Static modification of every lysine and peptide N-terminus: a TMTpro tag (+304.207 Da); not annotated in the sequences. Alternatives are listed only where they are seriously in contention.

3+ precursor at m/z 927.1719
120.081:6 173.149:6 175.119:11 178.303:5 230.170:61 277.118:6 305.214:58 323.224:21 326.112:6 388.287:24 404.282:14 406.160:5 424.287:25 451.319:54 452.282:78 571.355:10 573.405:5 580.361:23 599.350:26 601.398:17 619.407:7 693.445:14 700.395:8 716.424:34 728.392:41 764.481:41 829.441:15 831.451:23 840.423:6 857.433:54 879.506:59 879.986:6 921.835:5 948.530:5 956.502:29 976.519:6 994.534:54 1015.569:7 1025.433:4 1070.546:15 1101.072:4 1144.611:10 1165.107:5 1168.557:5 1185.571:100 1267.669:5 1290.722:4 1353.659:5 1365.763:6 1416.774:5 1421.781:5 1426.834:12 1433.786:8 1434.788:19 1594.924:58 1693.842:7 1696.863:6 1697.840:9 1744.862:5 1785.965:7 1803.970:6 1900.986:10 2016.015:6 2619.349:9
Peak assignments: 120.081 -> imm F; 277.118 -> int(FE); 305.214 -> whole tag; 406.160 -> int(FEE); 424.287 -> a1; 451.319 -> y1; 452.282 -> b1; 571.355 -> a2; 580.361 -> y2; 599.350 -> b2; 601.398 -> int(PAK); 693.445 -> y3; 700.395 -> a3; 716.424 -> int(DPAK); 728.392 -> b3; 764.481 -> y4; 829.441 -> a4; 831.451 -> int(PAKN(+0.98)D); 857.433 -> b4; 879.506 -> y5; 956.502 -> b5; 976.519 -> y6-H2O; 994.534 -> y6; 1070.546 -> b6; 1185.571 -> b7; 1353.659 -> b9; 1426.834 -> y7; 1594.924 -> y9; 1785.965 -> b10; 1900.986 -> b11; 2016.015 -> b12
Suggested sequence: FFEEVNDPAKN(+0.98)DALEK, 99%
Modified residues: deamidation on N11
Elemental formula: C107[13C]21H198N22[15N]6O39
Monoisotopic mass: 2778.4898 Da
Mass error: +1.5 ppm
Matched intensity: 74%
Bonds covered: 14 of 15
Observed mass: 2778.494 Da

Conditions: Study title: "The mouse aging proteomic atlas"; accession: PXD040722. The sample analysed here came from Mus musculus. Protein digestion was performed with trypsin. For these measurements the instrument was Orbitrap Fusion Lumos.